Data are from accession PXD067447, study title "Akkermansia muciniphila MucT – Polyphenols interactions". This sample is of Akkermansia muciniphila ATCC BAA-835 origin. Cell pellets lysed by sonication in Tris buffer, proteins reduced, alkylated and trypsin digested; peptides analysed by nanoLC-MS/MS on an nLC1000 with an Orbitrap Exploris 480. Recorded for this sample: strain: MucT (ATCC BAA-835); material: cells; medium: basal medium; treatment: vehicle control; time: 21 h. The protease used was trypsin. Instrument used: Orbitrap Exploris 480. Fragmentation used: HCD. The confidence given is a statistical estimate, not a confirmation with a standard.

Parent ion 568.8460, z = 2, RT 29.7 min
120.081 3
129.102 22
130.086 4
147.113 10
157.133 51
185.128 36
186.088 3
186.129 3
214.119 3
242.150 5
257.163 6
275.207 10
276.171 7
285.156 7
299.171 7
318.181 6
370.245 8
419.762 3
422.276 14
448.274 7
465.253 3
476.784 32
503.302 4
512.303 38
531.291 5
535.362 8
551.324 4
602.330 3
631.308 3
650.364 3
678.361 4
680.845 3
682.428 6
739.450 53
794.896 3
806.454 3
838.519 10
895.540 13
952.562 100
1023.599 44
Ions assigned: 147.113 = y1 +K; 275.207 = y2 +K; 422.276 = y3 +F; 535.362 = y4 +L; 682.428 = y5 +F; 739.450 = y6 +G; 838.519 = y7 +V; 419.762 = y7^2+; 895.540 = y8 +G; 448.274 = y8^2+; 952.562 = y9 +G; 476.784 = y9^2+; 1023.599 = y10 +A; 512.303 = y10^2+; 185.128 = b2 +LA; 242.150 = b3 +G; 299.171 = b4 +G; 602.330 = b7 +VGF; 129.102 = y1-H2O; 130.086 = y1-NH3; 157.133 = a2; 186.088 = AGG internal; 214.119 = GGV internal; 276.171 = FK internal; 285.156 = AGGV internal; 318.181 = GFL internal; 465.253 = GFLF internal; 120.081 = immonium F
Possible sequences:
#1 LAGGVGFLFKK: 99%
Formula: C56H89N13O12
Monoisotopic mass: 1135.6754 Da
Mass error: +1.8 ppm
Share of listed intensity explained: 91%
Taxon: Akkermansia muciniphila
Stretches of unproven order: none